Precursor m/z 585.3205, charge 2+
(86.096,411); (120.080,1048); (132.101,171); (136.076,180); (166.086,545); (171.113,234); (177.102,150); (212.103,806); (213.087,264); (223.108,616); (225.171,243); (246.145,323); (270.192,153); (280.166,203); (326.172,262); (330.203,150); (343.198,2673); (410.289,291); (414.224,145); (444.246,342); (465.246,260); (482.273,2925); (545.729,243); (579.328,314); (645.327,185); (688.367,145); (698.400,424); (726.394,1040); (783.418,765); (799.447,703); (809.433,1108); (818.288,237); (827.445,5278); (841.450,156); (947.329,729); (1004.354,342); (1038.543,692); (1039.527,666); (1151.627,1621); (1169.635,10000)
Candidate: RLPDPFTPNL
Match confidence: 99%
PTMs: none
Calculated mass: 1168.6241 Da
Error: +2.0 ppm
Explained intensity: 80%
Bond coverage: 7 of 9
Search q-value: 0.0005
Species: Homo sapiens
Order not shown by the fragments: R1-L2, P3-D4
Ion assignments: p = 1169.635, b7 = 827.445, b4 = 482.273, y3 = 343.198, b7-H2O = 809.433, imm F = 120.080, b6 = 726.394, PN internal = 212.103, a7 = 799.447, b9 = 1038.543, a6 = 698.400, imm L/I = 86.096, y4 = 444.246, y2 = 246.145, b5 = 579.328, PD internal = 213.087, y3-NH3 = 326.172, b4-NH3 = 465.246, y1 = 132.101, b2 = 270.192, y6 = 688.367, b7^2 = 414.224

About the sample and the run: Taxonomy: Homo sapiens. Sample conditions: run type: fraction series; strain: SK-N-MC expressing HLA-A*02:01; material: cells; health: Ewing sarcoma; treatment: untreated; extract: HLA class I peptides (bb7.2 immunoprecipitation); fraction: 8. Take into account that no protease digestion was applied to these peptides. Run on Orbitrap Fusion.